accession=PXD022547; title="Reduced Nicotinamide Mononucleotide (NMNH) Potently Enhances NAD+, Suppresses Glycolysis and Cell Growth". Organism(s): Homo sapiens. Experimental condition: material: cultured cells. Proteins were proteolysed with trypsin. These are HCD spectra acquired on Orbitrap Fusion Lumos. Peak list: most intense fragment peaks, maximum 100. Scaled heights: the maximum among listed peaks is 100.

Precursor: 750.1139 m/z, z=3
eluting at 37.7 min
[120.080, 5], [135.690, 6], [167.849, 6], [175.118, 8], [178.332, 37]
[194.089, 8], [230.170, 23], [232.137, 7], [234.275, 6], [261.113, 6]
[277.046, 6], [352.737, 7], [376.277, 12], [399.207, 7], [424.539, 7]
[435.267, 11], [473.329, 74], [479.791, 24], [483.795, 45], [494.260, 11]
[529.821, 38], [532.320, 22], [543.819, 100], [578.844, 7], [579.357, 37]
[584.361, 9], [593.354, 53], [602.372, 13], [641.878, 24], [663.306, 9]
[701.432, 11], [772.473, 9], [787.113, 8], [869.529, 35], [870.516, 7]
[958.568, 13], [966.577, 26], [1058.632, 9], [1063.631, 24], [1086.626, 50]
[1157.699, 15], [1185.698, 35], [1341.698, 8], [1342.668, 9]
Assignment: [TMT6plex]-QNK[TMT6plex]EQVPPPAVEPK[TMT6plex]
Estimated probability: 99%
Runners-up: nothing close
Modified residues: a TMT 6/10/11-plex tag on the N-terminus, a TMT 6/10/11-plex tag on K3 and a TMT 6/10/11-plex tag on K14
Monoisotopic mass: 2247.3196 Da
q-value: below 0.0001
Organism: Homo sapiens
Neutral mass: 2247.320 Da
Stretches of unproven order: Q1-E4
Peak labels:
376.277 y1+
473.329 y2+
602.372 y3+
701.432 y4+
772.473 y5+
869.529 y6+
435.267 y6++
966.577 y7+
483.795 y7++
1063.631 y8+
532.320 y8++
958.568 b4+
479.791 b4++
1086.626 b5+
543.819 b5++
1185.698 b6+
593.354 b6++
641.878 b7++
584.361 y3-H2O+
1058.632 a5+
1157.699 a6+
494.260 int PPAVE
230.170 whole tag